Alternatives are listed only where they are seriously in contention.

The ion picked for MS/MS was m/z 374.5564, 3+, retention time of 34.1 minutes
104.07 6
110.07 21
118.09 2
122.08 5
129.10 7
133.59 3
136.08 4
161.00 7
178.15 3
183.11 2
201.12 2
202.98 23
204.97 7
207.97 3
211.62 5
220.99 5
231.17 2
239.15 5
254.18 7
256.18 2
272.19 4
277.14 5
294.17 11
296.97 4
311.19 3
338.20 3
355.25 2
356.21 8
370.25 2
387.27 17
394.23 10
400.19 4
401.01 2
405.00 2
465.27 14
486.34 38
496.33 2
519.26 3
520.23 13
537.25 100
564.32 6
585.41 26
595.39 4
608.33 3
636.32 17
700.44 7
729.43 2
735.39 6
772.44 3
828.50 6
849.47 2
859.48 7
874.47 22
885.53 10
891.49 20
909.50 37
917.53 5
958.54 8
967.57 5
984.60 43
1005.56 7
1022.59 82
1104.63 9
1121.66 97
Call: HRQDVVRIV
Est. probability: 0.99
Elemental formula: C48H84N18O13; Share of listed intensity explained: 61%; Bonds covered: 8 of 8; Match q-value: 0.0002; Organism: Homo sapiens; Observed mass: 1120.647 Da; Residues the ladder does not order: none
Marked peaks:
110.07  immonium H
118.09  y_1+
211.62  b_3++
231.17  y_2+
256.18  int VR
277.14  b_2-NH3+
294.17  b_2+
355.25  int VVR
370.25  y_3-NH3+
387.27  y_3+
394.23  a_3+
400.19  int RQD
486.34  y_4+
520.23  b_4-NH3+
537.25  b_4+
585.41  y_5+
608.33  a_5+
636.32  b_5+
700.44  y_6+
735.39  b_6+
828.50  y_7+
874.47  b_7-NH3+
891.49  b_7+
967.57  y_8-NH3+
984.60  y_8+
1121.66  p+

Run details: The analysed material came from Homo sapiens. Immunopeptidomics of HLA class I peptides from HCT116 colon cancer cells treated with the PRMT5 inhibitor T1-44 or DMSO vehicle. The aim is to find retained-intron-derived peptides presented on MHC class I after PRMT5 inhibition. Experimental condition: strain: HCT116; material: colon cancer cells. No digest: the peptides were measured without adding a protease. Instrument of acquisition: Orbitrap Fusion Lumos.